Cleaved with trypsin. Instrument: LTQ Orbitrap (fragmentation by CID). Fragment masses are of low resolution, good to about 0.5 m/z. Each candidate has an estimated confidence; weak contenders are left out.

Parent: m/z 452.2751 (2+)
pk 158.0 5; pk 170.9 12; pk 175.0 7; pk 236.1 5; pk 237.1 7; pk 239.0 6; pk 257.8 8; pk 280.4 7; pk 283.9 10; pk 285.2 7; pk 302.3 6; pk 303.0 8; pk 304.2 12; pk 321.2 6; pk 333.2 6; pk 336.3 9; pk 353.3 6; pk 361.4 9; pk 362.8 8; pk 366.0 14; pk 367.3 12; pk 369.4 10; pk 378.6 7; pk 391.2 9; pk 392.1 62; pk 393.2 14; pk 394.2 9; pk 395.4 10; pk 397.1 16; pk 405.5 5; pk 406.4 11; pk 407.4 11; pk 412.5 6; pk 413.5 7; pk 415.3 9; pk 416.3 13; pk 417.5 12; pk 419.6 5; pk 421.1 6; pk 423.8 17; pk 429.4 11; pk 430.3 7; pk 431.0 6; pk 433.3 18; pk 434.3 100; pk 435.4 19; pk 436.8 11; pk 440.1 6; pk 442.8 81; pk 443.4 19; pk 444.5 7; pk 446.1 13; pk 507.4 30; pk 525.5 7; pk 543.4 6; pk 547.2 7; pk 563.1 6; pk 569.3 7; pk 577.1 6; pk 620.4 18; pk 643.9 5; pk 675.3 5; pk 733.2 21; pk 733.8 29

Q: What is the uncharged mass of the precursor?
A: It comes to 902.536 Da, via (m/z − 1.00728) × 2.

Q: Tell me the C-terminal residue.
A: R, arginine.

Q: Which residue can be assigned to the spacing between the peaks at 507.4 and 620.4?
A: The difference is 113.0, which corresponds to leucine or isoleucine (L/I), residue mass 113.1.

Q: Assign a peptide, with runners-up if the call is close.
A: VALINFAR (almost certain, 98%)

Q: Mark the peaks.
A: {"y1": 175.0, "y4": 507.4, "y5": 620.4, "y6": 733.2, "y6++": 367.3, "b2": 170.9, "b3": 283.9, "b4": 397.1, "y1-NH3": 158.0, "precursor-H2O++": 442.8}